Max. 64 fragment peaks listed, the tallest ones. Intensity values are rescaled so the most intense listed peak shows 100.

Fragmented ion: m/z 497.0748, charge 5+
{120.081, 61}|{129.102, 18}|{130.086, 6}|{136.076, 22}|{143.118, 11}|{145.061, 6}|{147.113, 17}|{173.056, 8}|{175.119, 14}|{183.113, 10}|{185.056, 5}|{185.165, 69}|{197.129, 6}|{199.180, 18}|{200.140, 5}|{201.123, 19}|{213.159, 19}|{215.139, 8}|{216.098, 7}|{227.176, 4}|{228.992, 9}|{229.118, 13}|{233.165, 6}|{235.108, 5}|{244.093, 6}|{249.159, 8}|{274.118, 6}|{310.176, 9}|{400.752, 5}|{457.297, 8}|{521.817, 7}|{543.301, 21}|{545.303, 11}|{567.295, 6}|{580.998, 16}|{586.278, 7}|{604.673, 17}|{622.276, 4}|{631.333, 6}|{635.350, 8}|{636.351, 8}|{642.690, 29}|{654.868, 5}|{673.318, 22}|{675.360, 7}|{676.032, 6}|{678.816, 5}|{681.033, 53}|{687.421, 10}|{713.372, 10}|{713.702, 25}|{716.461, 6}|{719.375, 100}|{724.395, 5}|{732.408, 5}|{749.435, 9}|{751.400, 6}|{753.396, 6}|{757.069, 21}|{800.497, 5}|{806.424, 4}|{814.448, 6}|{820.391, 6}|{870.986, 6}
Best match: VILDDNALYRHEELLK[Methyl]ELQR (prob. 85%) / other (prob. 15%)
Modifications: methylation on K16 | Elemental formula: C110H181N31O34 | Monoisotopic mass: 2480.3387 Da | Explained intensity: 57% | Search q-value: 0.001
Fragment annotation:
136.076: imm(Y)
175.119: y1
185.165: a2
199.180: internal IL-CO
201.123: internal LD-CO
213.159: b2
227.176: internal IL
229.118: internal LD
400.752: y6++
457.297: y7++
521.817: y8++
543.301: y12+++
545.303: y4
580.998: y13+++
604.673: y14+++
642.690: y15+++
654.868: y10++
681.033: y16+++
687.421: y5
719.375: y17+++
757.069: y18+++
800.497: y6
814.448: y12++
870.986: y13++

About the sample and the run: The sample: organism: Metallosphaera javensis and Candidatus Micrarchaeota ARM-1; material: whole cells; treatment: co-culture with symbiont ARM-1. Digest: trypsin. Spectra from Orbitrap Exploris 480, fragmentation method HCD.